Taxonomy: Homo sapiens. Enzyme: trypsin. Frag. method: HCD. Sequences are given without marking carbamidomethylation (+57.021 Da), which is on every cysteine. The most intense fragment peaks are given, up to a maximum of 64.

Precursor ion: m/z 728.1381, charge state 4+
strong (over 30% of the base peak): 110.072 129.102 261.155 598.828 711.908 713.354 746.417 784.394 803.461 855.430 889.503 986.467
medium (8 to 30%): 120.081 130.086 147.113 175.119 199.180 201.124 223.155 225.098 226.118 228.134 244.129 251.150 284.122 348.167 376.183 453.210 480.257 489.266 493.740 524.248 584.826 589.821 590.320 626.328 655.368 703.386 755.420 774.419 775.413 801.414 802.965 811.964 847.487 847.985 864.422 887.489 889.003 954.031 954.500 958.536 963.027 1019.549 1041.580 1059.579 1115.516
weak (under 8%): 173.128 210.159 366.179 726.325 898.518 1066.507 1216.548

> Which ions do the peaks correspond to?
147.113 -> y1 +K; 261.155 -> y2 +N; 376.183 -> y3 +D; 489.266 -> y4 +L; 626.328 -> y5 +H; 713.354 -> y6 +S; 784.394 -> y7 +A; 855.430 -> y8 +A; 986.467 -> y9 +M; 493.740 -> y9 2+; 1115.516 -> y10 +E; 1216.548 -> y11 +T; 703.386 -> b6; 774.419 -> b7 +A; 887.489 -> b8 +L; 958.536 -> b9 +A; 1059.579 -> b10 +T; 598.828 -> b11 2+ +H; 655.368 -> b12 2+ +I; 711.908 -> b13 2+ +L; 755.420 -> b14 2+ +S; 811.964 -> b15 2+ +L; 847.487 -> b16 2+ +A; 129.102 -> y1-H2O; 130.086 -> y1-NH3; 244.129 -> y2-NH3; 210.159 -> b2-H2O; 1041.580 -> b10-H2O; 589.821 -> b11-H2O 2+; 590.320 -> b11-NH3 2+; 746.417 -> b14-H2O 2+; 802.965 -> b15-H2O 2+; 803.461 -> b15-NH3 2+; 889.003 -> b17-H2O 2+; 889.503 -> b17-NH3 2+; 954.031 -> b18-NH3 2+; 1019.549 -> b19-NH3 2+; 173.128 -> int LS-CO; 201.124 -> int LS; 223.155 -> int HI-CO; 225.098 -> int SH; 228.134 -> int VQ; 251.150 -> int HI; 366.179 -> int HLD; 453.210 -> int SHLD; 110.072 -> immonium H; 120.081 -> immonium F

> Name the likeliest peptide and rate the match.
KVQFAEALATHILSLATEMAASHLDNK [0.99]